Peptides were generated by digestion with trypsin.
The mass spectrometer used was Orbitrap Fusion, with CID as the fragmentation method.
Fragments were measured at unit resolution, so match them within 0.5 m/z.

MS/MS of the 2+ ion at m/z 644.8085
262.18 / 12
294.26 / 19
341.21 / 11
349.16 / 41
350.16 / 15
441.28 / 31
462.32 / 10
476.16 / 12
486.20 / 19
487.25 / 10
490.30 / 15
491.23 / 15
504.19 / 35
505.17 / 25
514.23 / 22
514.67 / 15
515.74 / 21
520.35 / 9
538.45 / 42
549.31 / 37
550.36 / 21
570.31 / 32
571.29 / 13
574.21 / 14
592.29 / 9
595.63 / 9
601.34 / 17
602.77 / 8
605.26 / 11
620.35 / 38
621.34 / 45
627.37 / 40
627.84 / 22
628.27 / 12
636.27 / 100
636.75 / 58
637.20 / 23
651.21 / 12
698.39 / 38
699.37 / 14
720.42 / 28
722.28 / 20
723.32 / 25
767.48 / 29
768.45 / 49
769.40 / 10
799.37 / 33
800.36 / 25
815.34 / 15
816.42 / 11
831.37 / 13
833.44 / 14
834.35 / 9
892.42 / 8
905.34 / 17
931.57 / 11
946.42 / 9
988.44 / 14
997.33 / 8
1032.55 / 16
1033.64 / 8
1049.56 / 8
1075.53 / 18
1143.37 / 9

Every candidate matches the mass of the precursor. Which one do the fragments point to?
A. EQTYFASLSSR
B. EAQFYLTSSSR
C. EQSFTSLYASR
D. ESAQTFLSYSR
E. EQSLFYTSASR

A, EQTYFASLSSR. Matched b and y ions per candidate: 6 for A, 3 for B, 2 for C, 1 for D and 4 for E.

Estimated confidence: firm, 99%
Assignments:
y2	262.18
b3-H2O	341.21
y3	349.16
y4	462.32
b4-H2O	504.19
y5	549.31
y6	620.35
precursor-H2O++	636.27
precursor-NH3++	636.75
b5-H2O	651.21
b6-H2O	722.28
b6-NH3	723.32
y7	767.48